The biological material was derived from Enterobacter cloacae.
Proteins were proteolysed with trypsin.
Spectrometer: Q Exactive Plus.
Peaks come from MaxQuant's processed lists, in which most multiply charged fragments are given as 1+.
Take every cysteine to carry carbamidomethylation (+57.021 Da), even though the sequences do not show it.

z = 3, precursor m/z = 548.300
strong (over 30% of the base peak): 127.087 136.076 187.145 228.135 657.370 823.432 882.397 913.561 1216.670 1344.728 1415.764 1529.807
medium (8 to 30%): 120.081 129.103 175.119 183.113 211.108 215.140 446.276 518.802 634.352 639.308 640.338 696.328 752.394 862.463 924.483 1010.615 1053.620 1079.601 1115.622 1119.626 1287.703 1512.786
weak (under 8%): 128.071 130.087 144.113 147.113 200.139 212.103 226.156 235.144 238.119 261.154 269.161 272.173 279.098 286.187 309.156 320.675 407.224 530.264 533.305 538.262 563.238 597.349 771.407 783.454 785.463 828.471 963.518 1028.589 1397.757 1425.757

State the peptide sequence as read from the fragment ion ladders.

A precursor at m/z 548.300 with charge 3+ means a neutral mass of 1641.878 Da.

Stepping through the y ions from the C-terminus, beginning from water plus a proton (19.018):
y1 175.119: +156.101 = R
y2 272.173: +97.054 = P
y? 913.561: +641.388 = an unread stretch
y? 1028.589: +115.028 = D
y? 1115.622: +87.033 = S
y? 1216.670: +101.048 = T
y? 1287.703: +71.033 = A
y? 1344.728: +57.025 = G
y? 1415.764: +71.036 = A
y? 1529.807: +114.043 = N
From the last y ion to the whole peptide (MH+): 113.08 = L/I

That gives LNAGATSD[641.388]PR; these steps do not settle the rest. L = Leu or Ile.

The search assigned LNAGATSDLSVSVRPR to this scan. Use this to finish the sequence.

LSVSVR weighs 641.386, for the gap of 641.388.
Its calculated mass is 1641.880 Da, and the precursor gives 1641.878.

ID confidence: confident
Peak labels: 1415.764 y14, 1344.728 y13, 1216.670 y11, 913.561 y8, 1529.807 y15, 228.135 b2, 1287.703 y12, 175.119 y1, 1115.622 y10, 211.108 b2-NH3, 1512.786 y15-NH3, 200.139 a2, 1397.757 y14-H2O, 1028.589 y9, 272.173 y2, 783.454 y7-NH3, 597.349 y5-NH3